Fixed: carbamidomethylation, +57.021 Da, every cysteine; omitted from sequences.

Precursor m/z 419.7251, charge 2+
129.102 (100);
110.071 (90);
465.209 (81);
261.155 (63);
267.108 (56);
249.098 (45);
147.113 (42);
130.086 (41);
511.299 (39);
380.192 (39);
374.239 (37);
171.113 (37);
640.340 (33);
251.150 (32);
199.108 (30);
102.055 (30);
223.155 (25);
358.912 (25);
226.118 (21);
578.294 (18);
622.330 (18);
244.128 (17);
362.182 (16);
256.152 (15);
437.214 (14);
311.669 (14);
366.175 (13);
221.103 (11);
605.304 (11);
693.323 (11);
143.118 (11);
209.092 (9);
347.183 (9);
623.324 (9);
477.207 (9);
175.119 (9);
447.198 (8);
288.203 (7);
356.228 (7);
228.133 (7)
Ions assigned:
mz,ion
102.055,imm E
110.071,imm H
129.102,y1-H2O
130.086,y1-NH3
147.113,y1
171.113,a2
199.108,b2
223.155,int HI-CO
228.133,int IN
244.128,y2-NH3
249.098,int EH-H2O
251.150,int HI
256.152,y4(2+)
261.155,y2
267.108,int EH
311.669,y5-H2O(2+)
356.228,y3-H2O
362.182,int EHI-H2O
366.175,int VEH
374.239,y3
380.192,int EHI
437.214,a4
447.198,b4-H2O
465.209,b4
511.299,y4
578.294,b5
622.330,y5-H2O
640.340,y5
Best hit: [Formyl]-AVEHINK 0.85; or none of these 0.15
PTMs: formylation on the N-terminus | Elemental formula: C36H59N11O12 | Monoisotopic mass: 837.4345 Da | Explained intensity: 87% | Backbone bonds with an ion: 5 of 6 | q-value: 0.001 | Species: Homo sapiens | Stretches of unproven order: A1-V2

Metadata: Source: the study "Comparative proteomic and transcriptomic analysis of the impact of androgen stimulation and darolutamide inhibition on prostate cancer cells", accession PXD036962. Material from Homo sapiens was analysed. Sample conditions: strain: VCaP; material: prostate cancer cell line. Proteins were cut into peptides with trypsin. Spectra were acquired by HCD fragmentation; the instrument was Q Exactive Plus.